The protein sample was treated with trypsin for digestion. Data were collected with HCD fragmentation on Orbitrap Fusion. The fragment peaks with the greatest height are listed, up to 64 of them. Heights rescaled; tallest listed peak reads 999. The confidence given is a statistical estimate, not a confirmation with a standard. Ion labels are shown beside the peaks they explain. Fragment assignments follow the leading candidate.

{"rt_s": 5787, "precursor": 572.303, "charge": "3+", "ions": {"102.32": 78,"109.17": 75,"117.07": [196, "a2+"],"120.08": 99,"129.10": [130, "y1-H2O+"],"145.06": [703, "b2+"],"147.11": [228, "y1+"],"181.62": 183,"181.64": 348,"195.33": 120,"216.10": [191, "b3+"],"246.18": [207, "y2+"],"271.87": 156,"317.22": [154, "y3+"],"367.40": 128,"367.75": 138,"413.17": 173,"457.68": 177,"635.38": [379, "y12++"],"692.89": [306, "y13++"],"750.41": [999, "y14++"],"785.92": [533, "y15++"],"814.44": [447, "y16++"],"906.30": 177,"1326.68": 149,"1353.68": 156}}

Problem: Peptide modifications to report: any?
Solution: Nope.

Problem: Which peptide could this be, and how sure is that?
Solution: {"SGADDEALREIIGAAVK": "99%"}

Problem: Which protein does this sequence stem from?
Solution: GTP 3',8-cyclase, mitochondrial (CNX2, Q39055), residues 349 to 365 (other genes whose proteins hold it: 1).

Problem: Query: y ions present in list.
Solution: y1, y2, y3, y12, y13, y14, y15 and y16.